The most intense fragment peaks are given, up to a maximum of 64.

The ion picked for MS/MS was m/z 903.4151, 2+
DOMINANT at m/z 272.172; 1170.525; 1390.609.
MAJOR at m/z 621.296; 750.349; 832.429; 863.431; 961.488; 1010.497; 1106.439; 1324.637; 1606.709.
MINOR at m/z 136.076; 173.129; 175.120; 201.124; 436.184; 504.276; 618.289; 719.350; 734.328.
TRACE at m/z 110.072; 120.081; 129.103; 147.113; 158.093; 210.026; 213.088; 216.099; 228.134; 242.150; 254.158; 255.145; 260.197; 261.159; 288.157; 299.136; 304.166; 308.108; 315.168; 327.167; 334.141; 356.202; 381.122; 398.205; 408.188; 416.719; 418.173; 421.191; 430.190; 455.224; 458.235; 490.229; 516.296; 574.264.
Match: TVSGAGYC[Carbamidomethyl]FLEYADPR
Match probability: 99%
Modifications: carbamidomethylation on C8; Molecular formula: C80H116N20O26S; Calculated mass: 1804.8090 Da; Precursor error: +3.7 ppm; Backbone bonds with an ion: 11 of 15; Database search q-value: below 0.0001; From protein: RNA recognition motif-containing protein (BN1205_006980, B6KTZ8)
Explained peaks: 120.081 is imm. F; 136.076 is imm. Y; 158.093 is y1-NH3; 173.129 is a2; 175.120 is y1; 201.124 is b2; 213.088 is internal DP; 216.099 is internal SGA; 255.145 is y2-NH3; 261.159 is internal FL; 272.172 is y2; 288.157 is b3; 308.108 is internal C[Carbamidomethyl]F; 315.168 is internal VSGA; 327.167 is b4-H2O; 381.122 is internal GYC[Carbamidomethyl]; 398.205 is b5-H2O; 421.191 is internal C[Carbamidomethyl]FL; 455.224 is b6-H2O; 458.235 is y4; 618.289 is b7-H2O; 621.296 is y5; 750.349 is y6; 863.431 is y7; 1010.497 is y8; 1170.525 is y9; 1390.609 is y11

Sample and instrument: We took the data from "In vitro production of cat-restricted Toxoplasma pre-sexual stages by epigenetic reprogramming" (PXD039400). The study's record names Homo sapiens and Toxoplasma gondii RH. Sample conditions: strain: RH AP2XII-1 mAID / AP2XI-2 mAID; material: infected human foreskin fibroblast cells; genotype: AP2XII-1 and AP2XI-2 conditional double knockdown (auxin-inducible degron); treatment: indole-3-acetic acid (AP2 depletion); time: 48 h; medium: DMEM with 10% fetal bovine serum. Protease: trypsin. MS instrument: Q Exactive HF.